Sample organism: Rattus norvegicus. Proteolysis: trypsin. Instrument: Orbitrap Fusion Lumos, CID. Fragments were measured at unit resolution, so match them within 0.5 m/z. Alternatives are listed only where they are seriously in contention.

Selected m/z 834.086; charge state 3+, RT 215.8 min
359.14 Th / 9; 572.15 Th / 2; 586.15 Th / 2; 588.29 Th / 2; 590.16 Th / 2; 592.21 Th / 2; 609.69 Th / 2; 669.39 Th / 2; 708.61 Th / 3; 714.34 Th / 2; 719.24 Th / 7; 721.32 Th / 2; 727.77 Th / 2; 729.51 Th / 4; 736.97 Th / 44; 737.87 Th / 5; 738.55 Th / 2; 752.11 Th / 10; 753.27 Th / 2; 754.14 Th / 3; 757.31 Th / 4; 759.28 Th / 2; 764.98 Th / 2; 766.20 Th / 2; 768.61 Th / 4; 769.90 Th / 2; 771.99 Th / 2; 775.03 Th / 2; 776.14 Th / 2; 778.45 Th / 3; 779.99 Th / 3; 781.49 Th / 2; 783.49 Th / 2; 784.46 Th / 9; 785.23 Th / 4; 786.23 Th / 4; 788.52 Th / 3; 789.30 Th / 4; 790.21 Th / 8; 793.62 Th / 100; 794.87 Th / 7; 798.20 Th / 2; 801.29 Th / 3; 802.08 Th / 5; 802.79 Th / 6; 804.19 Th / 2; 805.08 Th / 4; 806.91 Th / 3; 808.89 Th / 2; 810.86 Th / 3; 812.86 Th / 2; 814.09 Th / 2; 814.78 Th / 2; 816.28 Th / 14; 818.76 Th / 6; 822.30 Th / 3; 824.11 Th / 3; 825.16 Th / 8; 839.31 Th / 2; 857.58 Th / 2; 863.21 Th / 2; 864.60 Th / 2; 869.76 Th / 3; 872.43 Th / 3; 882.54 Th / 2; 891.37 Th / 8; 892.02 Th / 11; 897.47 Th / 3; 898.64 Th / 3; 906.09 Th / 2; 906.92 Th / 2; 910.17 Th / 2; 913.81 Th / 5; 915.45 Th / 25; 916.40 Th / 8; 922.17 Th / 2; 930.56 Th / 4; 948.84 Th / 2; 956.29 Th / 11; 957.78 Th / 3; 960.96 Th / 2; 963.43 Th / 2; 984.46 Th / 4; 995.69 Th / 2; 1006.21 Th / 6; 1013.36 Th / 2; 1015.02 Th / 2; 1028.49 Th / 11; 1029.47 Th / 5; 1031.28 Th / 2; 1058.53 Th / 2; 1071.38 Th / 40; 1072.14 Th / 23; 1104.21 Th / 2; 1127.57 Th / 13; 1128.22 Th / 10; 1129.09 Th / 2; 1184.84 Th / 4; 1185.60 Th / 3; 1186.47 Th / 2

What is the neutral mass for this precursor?
Take the m/z, subtract 1.00728, multiply what remains by 3, and you get 2499.236 Da.

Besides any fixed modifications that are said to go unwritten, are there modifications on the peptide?
The answer is yes: a TMT 6/10/11-plex tag on the N-terminus and a TMT 6/10/11-plex tag on K6.

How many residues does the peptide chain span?
Residues: 18.

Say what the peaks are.
719.24 y6, 915.45 y8 +PV, 1028.49 y9 +L, 359.14 b1 +[+229.1629]-E, 757.31 b4 +PWD, 736.97 b9 2+, 793.62 b10 2+ +L, 956.29 b13 2+ +PVE, 1127.57 b16 2+ +DDI, 784.46 b10-H2O 2+, 1071.38 y17 2+ or b15 2+, 916.40 y8 13C, 1029.47 y9 13C

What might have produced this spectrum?
[+229.1629]-EPWDGK[+229.1629]DGELPVEDDIDL [99%]

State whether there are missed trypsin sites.
Total missed: 1 (after K6).

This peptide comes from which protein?
Protein disulfide-isomerase A6 (Pdia6, Q63081), residues 410 to 427; number of other genes with the same peptide: 1.